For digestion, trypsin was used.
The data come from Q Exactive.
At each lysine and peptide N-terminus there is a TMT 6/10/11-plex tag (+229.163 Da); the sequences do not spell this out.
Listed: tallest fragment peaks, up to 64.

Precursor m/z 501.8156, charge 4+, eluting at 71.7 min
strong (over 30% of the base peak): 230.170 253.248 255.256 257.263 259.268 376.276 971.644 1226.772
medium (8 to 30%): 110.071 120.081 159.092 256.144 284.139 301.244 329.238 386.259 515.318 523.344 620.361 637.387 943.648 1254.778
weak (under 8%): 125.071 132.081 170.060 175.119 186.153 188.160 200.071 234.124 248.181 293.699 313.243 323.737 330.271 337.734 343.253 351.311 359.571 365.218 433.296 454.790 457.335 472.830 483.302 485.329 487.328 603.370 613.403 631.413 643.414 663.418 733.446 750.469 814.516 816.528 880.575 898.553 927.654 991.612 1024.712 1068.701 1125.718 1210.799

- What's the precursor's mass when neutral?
  The m/z less the proton mass (1.00728), all multiplied by 4, is 2003.233 Da.

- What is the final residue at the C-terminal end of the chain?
  Lysine, i.e. K.

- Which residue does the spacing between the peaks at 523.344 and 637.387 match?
  The separation is 114.043, consistent with asparagine (N) at residue mass 114.043.

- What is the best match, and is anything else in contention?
  VWVKPWLNFK
Estimated confidence: confident

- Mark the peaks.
  230.170 intact tag, 971.644 b4, 376.276 y1, 943.648 a4, 515.318 b2, 329.238 b1, 637.387 y3, 523.344 y2, 301.244 a1, 620.361 y3-17, 120.081 immonium F, 159.092 immonium W, 1254.778 b6, 733.446 y4-17, 1068.701 b5, 643.414 WVK internal, 487.328 a2, 750.469 y4

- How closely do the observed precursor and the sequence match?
  The calculated m/z equals 501.8155; accordingly, the error equals +0.2 ppm.

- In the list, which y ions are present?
  y1, y2, y3 and y4.